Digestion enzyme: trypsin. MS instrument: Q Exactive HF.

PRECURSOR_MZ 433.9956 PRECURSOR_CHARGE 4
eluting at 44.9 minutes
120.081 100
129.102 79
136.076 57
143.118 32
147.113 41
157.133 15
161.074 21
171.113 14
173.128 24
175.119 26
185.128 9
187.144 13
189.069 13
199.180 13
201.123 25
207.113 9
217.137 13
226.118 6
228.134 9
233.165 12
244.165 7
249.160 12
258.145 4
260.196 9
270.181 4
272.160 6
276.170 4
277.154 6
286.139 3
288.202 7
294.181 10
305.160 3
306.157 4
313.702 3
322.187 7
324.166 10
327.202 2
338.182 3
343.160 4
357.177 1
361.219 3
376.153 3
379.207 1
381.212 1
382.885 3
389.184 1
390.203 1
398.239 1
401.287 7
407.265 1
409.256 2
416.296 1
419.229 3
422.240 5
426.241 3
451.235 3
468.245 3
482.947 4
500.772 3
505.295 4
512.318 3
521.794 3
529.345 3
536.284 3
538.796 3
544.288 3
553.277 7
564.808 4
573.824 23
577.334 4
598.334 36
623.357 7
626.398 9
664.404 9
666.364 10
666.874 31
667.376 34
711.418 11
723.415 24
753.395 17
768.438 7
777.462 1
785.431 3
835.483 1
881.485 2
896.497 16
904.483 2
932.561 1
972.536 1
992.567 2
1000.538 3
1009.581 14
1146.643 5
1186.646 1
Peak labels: y1+ +K = 147.113, y5+ = 577.334, y7+ +YR = 896.497, y8+ +L = 1009.581, y8++ = 505.295, y9+ +H = 1146.643, y9++ = 573.824, y9+++ = 382.885, y10++ +V = 623.357, y11++ +S = 666.874, y12++ +I = 723.415, b9++ = 500.772, a2+ = 129.102, int(GM-CO) = 161.074, int(IS-CO) = 173.128, int(GM) = 189.069, int(IS) = 201.123, int(LY-CO) = 249.160, int(LY) = 277.154, int(SVH-H2O) = 306.157, int(SVH) = 324.166, int(GMIS) = 389.184, imm F = 120.081, imm Y = 136.076, y11++ iso1 = 667.376
First choice: VGMISVHLYRPFSVK (secure, 99%)
Modified residues: none | Chemical formula: C81H129N21O19S | Share of listed intensity explained: 56% | Bond coverage: 9 of 14 | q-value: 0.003